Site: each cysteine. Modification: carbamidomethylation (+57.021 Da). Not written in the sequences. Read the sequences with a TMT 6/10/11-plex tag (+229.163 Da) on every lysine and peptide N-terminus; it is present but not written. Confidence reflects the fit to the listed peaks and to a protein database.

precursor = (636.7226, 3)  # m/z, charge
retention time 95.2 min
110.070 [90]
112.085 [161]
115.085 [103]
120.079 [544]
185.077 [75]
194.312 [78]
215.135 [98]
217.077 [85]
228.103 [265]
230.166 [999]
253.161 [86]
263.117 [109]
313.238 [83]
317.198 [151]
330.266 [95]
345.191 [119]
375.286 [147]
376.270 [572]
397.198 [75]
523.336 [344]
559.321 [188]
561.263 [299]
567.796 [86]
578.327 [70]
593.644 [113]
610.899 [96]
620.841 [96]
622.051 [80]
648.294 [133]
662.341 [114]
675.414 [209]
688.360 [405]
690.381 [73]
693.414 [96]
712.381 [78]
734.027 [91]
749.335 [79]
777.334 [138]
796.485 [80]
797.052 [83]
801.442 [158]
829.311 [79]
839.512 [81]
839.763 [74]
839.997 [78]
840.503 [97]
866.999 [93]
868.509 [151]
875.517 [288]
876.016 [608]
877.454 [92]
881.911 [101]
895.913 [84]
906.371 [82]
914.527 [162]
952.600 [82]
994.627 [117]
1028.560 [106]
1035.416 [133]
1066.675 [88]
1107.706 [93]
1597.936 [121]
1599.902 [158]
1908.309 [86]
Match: SLEELLNKFK
Assignment confidence: 0.99
Next best: none in contention
Modified residues: only the fixed ones; Calculated mass: 1907.1700 Da; Mass error: -12.6 ppm; Explained intensity: 43%; Backbone bonds with an ion: 8 of 9; Taxon: Mus musculus
Peaks accounted for:
m/z 376.270: y1 +K
m/z 523.336: y2 +F
m/z 994.627: y4 +NK
m/z 1107.706: y5 +L
m/z 610.899: y6²⁺ +L
m/z 675.414: y7²⁺ +E
m/z 796.485: y9²⁺ +LE
m/z 317.198: b1 +S
m/z 559.321: b3 +LE
m/z 688.360: b4 +E
m/z 801.442: b5 +L
m/z 914.527: b6 +L
m/z 1028.560: b7 +N
m/z 693.414: b8²⁺ +K
m/z 120.079: imm. F
m/z 230.166: intact tag

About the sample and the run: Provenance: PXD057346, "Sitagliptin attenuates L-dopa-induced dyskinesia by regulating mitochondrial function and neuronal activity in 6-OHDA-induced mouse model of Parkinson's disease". The sample material stems from Mus musculus. Sample details: run type: fraction series; material: striatum; mixed conditions: vehicle + L-dopa and sitagliptin + L-dopa; fraction: fraction 11. Enzyme: trypsin. MS2 spectra: HCD, acquired on Orbitrap Exploris 240.